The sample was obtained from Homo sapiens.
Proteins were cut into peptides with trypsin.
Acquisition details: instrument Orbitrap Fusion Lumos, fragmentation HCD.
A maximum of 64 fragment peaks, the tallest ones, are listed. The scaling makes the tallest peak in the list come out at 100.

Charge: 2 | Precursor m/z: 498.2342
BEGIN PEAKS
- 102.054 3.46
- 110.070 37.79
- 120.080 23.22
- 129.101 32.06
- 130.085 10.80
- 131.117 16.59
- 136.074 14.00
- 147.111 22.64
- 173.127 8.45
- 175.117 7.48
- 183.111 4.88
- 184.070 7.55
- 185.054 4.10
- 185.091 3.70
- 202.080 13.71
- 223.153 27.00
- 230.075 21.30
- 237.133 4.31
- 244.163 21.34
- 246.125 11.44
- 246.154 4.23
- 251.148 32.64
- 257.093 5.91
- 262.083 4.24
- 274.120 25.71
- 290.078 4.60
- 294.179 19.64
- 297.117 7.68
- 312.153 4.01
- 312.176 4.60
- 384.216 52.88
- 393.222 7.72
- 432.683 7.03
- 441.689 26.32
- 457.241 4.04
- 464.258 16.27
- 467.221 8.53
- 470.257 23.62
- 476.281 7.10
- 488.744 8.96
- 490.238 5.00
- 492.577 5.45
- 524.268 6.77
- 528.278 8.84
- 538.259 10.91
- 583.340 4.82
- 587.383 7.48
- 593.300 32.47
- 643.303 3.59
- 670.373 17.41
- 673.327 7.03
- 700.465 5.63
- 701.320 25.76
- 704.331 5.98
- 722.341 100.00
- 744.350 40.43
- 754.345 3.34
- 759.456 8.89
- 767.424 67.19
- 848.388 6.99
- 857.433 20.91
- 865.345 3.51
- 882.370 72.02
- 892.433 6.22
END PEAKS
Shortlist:
* IC(cam)EEAFAR	99%
Chemical formula: C42H66N12O14S; Mass error: -0.4 ppm; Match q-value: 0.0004; Species: Homo sapiens
Ions assigned: {"175.117": "y1", "246.154": "y2", "393.222": "y3", "464.258": "y4", "593.300": "y5", "722.341": "y6", "882.370": "y7", "441.689": "y7++", "274.120": "b2", "704.331": "y6-H2O", "865.345": "y7-NH3", "432.683": "y7-H2O++", "246.125": "a2", "102.054": "immonium E", "120.080": "immonium F"}
Probably co-isolated: HLTDAYFK/2 at m/z 497.75, with y1 147.111, b2 251.148, y2 294.179, y3 457.241, b4 467.221, y4 528.278, b5 538.259, y5 643.303, b6 701.320, y6 744.350, b7 848.388, y7 857.433